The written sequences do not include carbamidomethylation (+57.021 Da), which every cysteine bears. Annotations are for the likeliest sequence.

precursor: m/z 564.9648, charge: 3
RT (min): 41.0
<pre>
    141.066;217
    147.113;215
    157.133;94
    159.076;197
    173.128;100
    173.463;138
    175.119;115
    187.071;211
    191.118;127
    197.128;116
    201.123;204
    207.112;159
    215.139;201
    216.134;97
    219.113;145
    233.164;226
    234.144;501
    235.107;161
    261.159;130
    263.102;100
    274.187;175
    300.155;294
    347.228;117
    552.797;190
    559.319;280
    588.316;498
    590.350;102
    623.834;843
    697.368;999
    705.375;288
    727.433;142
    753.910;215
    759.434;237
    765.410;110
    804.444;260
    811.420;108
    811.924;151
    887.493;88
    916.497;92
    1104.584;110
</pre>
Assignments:
- 147.113: y1
- 159.076: a2
- 187.071: b2
- 191.118: int. FA-CO
- 201.123: y4-NH3^2+
- 216.134: y2-H2O
- 219.113: int. FA
- 233.164: int. IF-CO
- 234.144: y2
- 261.159: int. IF
- 300.155: b3
- 347.228: y3
- 552.797: y11^2+
- 588.316: y12^2+
- 590.350: y6
- 623.834: y13^2+
- 697.368: y14^2+
- 705.375: y7
- 753.910: y15^2+
- 804.444: y8
- 811.420: y16^2+
- 811.924: y16^2+ isotope
- 1104.584: y11
Proposed sequence: ADIFAAGDKVDATAISK 99%
Calculated monoisotopic mass: 1691.8730 Da
Error: -0.3 ppm
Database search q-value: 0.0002
Measured neutral mass: 1691.873 Da

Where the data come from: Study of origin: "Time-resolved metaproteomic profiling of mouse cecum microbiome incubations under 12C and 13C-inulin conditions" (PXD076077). Cecal microbial cells incubated anaerobically at 37 °C in 10-fold diluted Gifu medium with 4 g/l inulin or U-13C-inulin; proteins trypsin-digested; label-free DDA LC-MS/MS on Orbitrap Fusion. Digestion was done with trypsin. The mass spectrometer used was Orbitrap Fusion, with HCD as the fragmentation method.